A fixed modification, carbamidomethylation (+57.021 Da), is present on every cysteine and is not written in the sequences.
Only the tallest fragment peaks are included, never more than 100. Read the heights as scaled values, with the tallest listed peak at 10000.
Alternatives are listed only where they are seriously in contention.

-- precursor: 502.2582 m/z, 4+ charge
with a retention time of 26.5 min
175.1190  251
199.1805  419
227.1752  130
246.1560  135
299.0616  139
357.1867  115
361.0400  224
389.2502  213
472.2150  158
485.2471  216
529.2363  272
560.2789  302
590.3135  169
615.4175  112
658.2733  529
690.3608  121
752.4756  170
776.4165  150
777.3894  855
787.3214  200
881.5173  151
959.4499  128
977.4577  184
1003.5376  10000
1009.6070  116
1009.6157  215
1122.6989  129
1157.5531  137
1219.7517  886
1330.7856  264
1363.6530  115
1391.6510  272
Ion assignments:
590.3135: y6
977.4577: b9
959.4499: b9-H2O
1157.5531: b11-H2O
Best candidate: VSLHMHQGSPTQIADAVSK
Match confidence: 0.60
Observed mass: 2005.004 Da

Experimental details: Digestion protease: trypsin. Spectra from Q Exactive Plus.